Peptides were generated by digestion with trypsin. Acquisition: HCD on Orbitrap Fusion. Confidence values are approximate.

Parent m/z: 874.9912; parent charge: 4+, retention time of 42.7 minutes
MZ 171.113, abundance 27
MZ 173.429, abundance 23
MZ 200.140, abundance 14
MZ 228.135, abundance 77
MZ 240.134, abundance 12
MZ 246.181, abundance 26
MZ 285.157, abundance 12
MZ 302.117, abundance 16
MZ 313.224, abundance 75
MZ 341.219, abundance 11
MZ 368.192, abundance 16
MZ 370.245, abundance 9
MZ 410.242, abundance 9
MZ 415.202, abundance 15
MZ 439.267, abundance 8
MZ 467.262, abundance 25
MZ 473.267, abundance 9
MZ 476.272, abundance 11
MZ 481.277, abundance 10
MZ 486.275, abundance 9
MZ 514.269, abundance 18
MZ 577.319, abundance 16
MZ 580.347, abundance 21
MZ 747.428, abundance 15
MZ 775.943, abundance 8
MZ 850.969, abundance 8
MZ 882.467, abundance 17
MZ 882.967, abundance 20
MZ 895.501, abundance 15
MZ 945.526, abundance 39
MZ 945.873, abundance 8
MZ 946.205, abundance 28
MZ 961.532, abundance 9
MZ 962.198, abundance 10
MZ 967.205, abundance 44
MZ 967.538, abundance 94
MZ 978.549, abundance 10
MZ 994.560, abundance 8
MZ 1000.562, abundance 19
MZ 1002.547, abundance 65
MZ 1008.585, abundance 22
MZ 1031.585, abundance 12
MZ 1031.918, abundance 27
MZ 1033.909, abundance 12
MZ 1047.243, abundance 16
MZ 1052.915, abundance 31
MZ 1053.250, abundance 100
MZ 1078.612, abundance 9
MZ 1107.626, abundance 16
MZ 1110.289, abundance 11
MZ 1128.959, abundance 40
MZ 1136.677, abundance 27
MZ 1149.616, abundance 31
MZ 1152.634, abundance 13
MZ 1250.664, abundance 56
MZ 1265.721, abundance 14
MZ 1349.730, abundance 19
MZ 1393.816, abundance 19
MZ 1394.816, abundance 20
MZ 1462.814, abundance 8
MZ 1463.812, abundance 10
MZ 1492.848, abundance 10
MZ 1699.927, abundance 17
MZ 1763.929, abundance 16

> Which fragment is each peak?
246.181 [y2 +VK] | 476.272 [y4 +TE] | 577.319 [y5 +T] | 747.428 [y7 +GL] | 945.526 [y9 +PT] | 473.267 [y9^2] | 1002.547 [y10 +G] | 1149.616 [y11 +F] | 1250.664 [y12 +T] | 1349.730 [y13 +V] | 1462.814 [y14 +L] | 1763.929 [y17 +PGM[Oxidation]] | 882.467 [y17^2] | 967.205 [y28^3] | 1033.909 [y30^3 +TV] | 1052.915 [y31^3 +G] | 171.113 [b2 +IG] | 228.135 [b3 +G] | 341.219 [b4 +I] | 1492.848 [b16] | 1699.927 [y17-CH4SO] | 481.277 [b6-H2O] | 580.347 [b7-H2O] | 200.140 [a3] | 313.224 [a4] | 285.157 [GGIG internal] | 302.117 [PGM[Oxidation] internal] | 415.202 [PGM[Oxidation]L internal] | 514.269 [PGM[Oxidation]LV internal] | 882.967 [y17^2 13C] | 967.538 [y28^3 13C] | 1053.250 [y31^3 13C] | 1463.812 [y14 13C]

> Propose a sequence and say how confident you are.
IGGIGTVPVGRVETGVLKPGM[Oxidation]LVTFGPTGLTTEVK, 0.98

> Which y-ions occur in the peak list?
y2, y4, y5, y7, y9, y10, y11, y12, y13, y14, y17, y28, y30 and y31.

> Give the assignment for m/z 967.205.
You are looking at y28^3 at m/z 967.205, which corresponds to the last 28 residues (PVGRVETGVLKPGMLVTFGPTGLTTEVK), charge 3+.